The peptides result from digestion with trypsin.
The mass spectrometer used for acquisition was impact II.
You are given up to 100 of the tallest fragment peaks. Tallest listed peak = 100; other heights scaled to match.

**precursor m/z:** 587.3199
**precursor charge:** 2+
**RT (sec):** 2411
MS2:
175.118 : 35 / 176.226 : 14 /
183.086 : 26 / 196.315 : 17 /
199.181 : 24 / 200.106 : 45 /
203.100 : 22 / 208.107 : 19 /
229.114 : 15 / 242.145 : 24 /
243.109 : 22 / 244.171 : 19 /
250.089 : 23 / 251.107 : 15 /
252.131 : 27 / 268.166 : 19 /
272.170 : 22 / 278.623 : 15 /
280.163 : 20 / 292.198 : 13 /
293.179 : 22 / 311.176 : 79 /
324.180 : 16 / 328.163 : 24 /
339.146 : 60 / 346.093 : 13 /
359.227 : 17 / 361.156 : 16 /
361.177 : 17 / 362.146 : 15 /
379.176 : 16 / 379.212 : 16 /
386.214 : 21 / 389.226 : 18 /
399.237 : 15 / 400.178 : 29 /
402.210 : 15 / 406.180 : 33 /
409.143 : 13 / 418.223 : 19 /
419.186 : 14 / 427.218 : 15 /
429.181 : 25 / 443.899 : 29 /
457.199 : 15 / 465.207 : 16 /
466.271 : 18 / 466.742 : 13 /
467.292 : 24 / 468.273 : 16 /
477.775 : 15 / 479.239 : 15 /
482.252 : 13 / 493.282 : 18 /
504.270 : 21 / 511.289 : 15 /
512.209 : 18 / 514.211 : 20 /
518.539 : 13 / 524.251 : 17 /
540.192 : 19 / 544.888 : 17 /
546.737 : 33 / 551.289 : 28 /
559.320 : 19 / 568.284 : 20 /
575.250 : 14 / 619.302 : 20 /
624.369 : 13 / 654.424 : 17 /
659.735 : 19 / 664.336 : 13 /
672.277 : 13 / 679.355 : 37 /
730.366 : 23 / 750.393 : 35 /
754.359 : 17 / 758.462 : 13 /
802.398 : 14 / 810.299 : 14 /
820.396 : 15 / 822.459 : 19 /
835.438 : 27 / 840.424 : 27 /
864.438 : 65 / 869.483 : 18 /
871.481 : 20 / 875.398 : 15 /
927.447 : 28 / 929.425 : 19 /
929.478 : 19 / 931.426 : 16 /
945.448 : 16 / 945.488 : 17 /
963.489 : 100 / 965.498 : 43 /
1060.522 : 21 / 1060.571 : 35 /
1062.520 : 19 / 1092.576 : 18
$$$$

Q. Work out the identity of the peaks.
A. {"y1 +R": 175.118, "y4 +NYV": 551.289, "y5 +Q": 679.355, "y6 +A": 750.393, "y7 +N": 864.438, "y8 +V": 963.489, "y8^2": 482.252, "y9 +P": 1060.571, "b3-H2O": 292.198}

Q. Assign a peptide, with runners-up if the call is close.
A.
1) LPVNAQNYVR | high, 99%